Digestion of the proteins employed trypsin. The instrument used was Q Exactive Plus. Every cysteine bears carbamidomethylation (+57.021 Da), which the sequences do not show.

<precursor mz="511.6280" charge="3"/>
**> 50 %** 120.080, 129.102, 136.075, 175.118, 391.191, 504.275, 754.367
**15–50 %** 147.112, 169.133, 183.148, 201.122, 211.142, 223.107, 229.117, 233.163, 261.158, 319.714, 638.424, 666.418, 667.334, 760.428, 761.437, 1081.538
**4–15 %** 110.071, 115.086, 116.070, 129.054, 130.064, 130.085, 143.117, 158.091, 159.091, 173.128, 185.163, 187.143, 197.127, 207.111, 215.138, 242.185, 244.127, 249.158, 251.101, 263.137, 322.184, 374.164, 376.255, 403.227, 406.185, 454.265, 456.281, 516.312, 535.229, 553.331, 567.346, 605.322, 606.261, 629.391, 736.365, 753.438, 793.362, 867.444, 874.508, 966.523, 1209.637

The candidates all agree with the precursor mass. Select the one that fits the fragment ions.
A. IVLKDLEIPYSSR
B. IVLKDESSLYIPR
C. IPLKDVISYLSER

Answer: C (IPLKDVISYLSER). Matches among the b and y ions: 1 for A, 1 for B and 13 for C.

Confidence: very high
Peak annotations:
y6	754.37
y1	175.12
y4	504.28
imm(Y)	136.08
y3	391.19
internal-IS	201.12
y5	667.33
internal-SY-CO	223.11
b6	666.42
a2	183.15
y9	1081.54
b2	211.14
internal-IS-CO	173.13
internal-PLKDV	553.33
y1-NH3	158.09
y7	867.44
internal-SY	251.10
y3-NH3	374.16
y10	1209.64
internal-PLKD	454.27
y8	966.52
y10 2+	605.32
internal-LK	242.19
y4-NH3 2+	244.13
b5	567.35
y6-H2O	736.37
internal-LKDV	456.28